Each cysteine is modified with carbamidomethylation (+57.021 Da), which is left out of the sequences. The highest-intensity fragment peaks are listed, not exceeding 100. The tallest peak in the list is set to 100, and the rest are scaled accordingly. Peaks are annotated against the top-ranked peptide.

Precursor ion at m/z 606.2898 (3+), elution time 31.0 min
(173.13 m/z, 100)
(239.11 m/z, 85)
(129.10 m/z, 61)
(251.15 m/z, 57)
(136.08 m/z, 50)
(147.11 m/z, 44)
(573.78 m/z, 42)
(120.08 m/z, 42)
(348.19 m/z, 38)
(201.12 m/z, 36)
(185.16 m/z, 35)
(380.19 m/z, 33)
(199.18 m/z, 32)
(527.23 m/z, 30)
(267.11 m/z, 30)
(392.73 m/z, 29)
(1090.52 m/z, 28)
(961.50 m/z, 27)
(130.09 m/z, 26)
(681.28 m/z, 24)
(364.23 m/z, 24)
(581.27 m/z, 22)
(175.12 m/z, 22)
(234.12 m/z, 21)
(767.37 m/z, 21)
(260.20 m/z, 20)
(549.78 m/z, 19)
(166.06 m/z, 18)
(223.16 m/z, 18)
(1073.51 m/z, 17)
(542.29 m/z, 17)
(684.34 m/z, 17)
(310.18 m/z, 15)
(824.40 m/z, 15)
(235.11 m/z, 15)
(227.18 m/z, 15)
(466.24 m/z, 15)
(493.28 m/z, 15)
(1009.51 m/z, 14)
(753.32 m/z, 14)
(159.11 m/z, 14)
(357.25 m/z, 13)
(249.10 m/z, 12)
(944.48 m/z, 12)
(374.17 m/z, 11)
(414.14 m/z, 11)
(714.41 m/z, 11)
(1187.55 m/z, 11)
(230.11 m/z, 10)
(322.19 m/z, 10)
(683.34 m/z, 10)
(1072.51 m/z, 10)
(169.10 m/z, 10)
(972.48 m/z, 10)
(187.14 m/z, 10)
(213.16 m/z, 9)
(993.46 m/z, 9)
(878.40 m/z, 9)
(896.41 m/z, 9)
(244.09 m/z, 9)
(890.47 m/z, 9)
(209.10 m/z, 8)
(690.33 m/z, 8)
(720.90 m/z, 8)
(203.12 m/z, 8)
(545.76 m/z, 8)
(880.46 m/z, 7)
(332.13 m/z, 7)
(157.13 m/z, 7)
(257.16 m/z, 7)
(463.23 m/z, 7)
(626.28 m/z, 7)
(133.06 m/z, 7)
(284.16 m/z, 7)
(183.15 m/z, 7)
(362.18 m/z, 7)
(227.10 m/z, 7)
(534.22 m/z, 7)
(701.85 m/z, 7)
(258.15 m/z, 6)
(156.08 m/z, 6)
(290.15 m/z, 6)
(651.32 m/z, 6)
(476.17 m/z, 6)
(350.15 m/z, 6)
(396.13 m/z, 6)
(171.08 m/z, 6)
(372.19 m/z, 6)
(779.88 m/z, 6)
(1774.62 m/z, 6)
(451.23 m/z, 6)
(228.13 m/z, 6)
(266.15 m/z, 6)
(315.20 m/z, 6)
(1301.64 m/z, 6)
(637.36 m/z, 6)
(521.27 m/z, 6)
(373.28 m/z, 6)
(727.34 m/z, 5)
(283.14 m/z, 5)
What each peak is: 175.12 is y1; 466.24 is y3; 581.27 is y4; 767.37 is y6; 896.41 is y7; 993.46 is y8; 1090.52 is y9; 545.76 is y9²⁺; 201.12 is b2; 727.34 is b6; 824.40 is b7; 878.40 is y7-H2O; 1072.51 is y9-H2O; 173.13 is a2; 362.18 is int. IEH-H2O; 380.19 is int. IEH; 396.13 is int. EHM(ox)-H2O; 414.14 is int. EHM(ox); 493.28 is int. IIEH; 527.23 is int. IEHM(ox); 136.08 is immonium Y
Candidate peptides:
* SIIEHM(ox)PPESVDQYR 0.99
Molecular formula: C78H121N21O27S
Theoretical neutral mass: 1815.8461 Da
Backbone bonds with an ion: 8 of 14
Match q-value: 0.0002
Organism: Homo sapiens
Precursor neutral mass: 1815.848 Da
Cleavage: one end was not made by the enzyme
Order taken from the database: S1-I2, I3-M6, S10-V11, Q13-Y14

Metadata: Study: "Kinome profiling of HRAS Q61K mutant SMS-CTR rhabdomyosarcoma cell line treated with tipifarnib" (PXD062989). Origin (species): Homo sapiens. The sample: strain: SMS-CTR; material: rhabdomyosarcoma cell line; genotype: HRAS Q61K mutant; extract: multiplexed kinase inhibitor bead enrichment. Enzyme used for proteolysis: trypsin. Tandem mass spectra were obtained on Q Exactive HF by means of HCD fragmentation.